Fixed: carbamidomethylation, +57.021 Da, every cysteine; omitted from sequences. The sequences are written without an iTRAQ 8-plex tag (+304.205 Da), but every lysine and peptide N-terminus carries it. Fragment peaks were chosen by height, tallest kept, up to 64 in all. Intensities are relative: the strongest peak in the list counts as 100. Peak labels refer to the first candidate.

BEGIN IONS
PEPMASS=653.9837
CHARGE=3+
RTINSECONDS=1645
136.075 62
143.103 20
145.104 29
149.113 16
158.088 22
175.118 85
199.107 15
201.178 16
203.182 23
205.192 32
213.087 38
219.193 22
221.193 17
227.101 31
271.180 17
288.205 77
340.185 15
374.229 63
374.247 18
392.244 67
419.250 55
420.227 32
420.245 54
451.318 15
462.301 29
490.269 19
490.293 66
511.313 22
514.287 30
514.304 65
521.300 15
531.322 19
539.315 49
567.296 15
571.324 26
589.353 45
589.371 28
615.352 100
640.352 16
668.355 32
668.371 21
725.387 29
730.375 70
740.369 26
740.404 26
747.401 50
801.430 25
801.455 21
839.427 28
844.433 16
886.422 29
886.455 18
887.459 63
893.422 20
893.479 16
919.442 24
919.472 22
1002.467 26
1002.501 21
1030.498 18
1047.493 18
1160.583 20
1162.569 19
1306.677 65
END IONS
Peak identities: y(1) at 175.12, y(2) at 288.21, y(4) at 514.30, y(5) at 615.35, y(6) at 730.38, y(7) at 893.42, b(1) at 392.24, b(2) at 539.32, b(3) at 668.36, b(4) at 725.39, b(5) at 839.43, y(2)-NH3 at 271.18, b(2)-H2O at 521.30, a(2) at 511.31, a(3) at 640.35, internal PEL at 340.19, imm. Y at 136.08
Ranking:
* SFEGNNNYDTPELR 99%
Modified residues: only the fixed ones
Molecular formula: C77[13C]7H126N23[15N]O30
Monoisotopic mass: 1958.9277 Da
Precursor error: +0.8 ppm
Explained intensity: 36%
Cleavages seen: 11 of 13

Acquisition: Sample source (organism): Felis catus. Sample conditions: time: 7 days post-infection. Cleavage enzyme: trypsin. Acquisition was done on TripleTOF 5600.